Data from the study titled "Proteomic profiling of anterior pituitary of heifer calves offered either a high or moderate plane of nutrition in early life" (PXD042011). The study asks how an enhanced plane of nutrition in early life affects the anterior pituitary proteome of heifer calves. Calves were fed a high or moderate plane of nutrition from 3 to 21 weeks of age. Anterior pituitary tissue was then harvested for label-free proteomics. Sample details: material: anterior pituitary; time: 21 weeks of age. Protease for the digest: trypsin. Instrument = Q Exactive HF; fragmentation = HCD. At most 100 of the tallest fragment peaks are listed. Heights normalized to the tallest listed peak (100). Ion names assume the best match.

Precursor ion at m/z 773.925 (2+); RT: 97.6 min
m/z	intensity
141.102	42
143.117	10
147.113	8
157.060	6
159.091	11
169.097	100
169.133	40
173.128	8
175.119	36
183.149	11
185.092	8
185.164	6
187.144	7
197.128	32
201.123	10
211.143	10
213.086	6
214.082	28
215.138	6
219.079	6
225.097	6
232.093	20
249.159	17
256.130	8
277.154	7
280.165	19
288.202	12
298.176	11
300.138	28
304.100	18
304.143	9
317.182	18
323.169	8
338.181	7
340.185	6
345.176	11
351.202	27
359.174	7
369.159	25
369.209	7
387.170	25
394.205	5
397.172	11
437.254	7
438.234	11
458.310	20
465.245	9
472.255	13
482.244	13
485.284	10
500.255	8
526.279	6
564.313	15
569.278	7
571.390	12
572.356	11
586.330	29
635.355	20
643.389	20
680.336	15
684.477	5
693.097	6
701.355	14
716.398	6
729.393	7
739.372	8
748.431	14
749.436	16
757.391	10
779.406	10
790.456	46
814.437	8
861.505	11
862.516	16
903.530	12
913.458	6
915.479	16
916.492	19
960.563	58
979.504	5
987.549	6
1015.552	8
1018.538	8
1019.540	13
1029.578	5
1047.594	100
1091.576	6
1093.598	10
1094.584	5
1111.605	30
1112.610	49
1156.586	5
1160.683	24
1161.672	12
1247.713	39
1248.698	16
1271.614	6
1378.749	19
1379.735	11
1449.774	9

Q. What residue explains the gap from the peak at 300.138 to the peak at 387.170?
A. The gap comes to 87.032. The residue that fits is serine (S), residue mass 87.032.

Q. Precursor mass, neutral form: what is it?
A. Evaluating 2 × (m/z − 1.00728) gives 1545.835 Da.

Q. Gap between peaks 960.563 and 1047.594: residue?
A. Observed 87.031, residue mass 87.032, matched to serine (S).

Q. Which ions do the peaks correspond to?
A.
m/z 175.119: y1 +R
m/z 288.202: y2 +L
m/z 458.310: y4 +AV
m/z 572.356: y5 +N
m/z 643.389: y6 +A
m/z 790.456: y7 +F
m/z 960.563: y9 +GL
m/z 1047.594: y10 +S
m/z 1160.683: y11 +L
m/z 1247.713: y12 +S
m/z 1378.749: y13 +M
m/z 169.097: b2 +PA
m/z 300.138: b3 +M
m/z 387.170: b4 +S
m/z 500.255: b5 +L
m/z 757.391: b8 +SGL
m/z 1029.578: y10-18
m/z 716.398: y14-18(2+)
m/z 369.159: b4-18
m/z 482.244: b5-18
m/z 569.278: b6-18
m/z 141.102: a2
m/z 359.174: a4
m/z 472.255: a5
m/z 729.393: a8
m/z 173.128: internal SL-28
m/z 201.123: internal SL
m/z 219.079: internal MS
m/z 345.176: internal SLSG

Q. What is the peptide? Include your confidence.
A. PAMSLSGLFANAVLR [very high]

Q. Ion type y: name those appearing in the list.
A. y1, y2, y4, y5, y6, y7, y9, y10, y11, y12 and y13.